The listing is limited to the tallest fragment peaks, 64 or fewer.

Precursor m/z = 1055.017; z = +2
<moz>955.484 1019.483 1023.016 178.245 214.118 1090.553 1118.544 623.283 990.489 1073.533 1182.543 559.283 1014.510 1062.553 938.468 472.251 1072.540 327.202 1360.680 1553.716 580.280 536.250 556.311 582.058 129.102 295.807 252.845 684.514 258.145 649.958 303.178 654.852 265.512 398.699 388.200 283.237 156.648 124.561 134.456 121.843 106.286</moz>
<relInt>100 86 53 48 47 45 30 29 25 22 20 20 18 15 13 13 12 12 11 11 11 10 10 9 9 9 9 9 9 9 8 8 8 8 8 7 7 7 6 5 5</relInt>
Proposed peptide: VNLTGAENKYPGEISGGM[Oxidation]QK (high)
Modifications: oxidation on M18
Calculated mass: 2108.0208 Da
Matched intensity: 70%
Backbone bonds with an ion: 7 of 19
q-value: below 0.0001
Precursor neutral mass: 2108.019 Da
Order not fixed by the main ion series: V1-N2, T4-A6, E7-K9, P11-I14, G16-K20
Annotated peaks: 129.102 y1-H2O+, 214.118 b2+, 258.145 y2-NH3+, 327.202 b3+, 472.251 y5-CH4SO+, 536.250 y5+, 556.311 b6+, 559.283 y6-CH4SO+, 623.283 y6+, 955.484 y10-CH4SO+, 1019.483 y10+, 1023.016 parent-CH4SO++, 1062.553 a10+, 1072.540 b10-H2O+, 1073.533 b10-NH3+, 1090.553 b10+, 1118.544 y11-CH4SO+, 1182.543 y11+, 1360.680 y13-CH4SO+, 1553.716 y14+

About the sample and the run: Organism(s): Prevotella intermedia ATCC 25611 = DSM 20706. The sample: strain: ATCC 25611. enzyme=trypsin. Spectrometer: Orbitrap Fusion Lumos.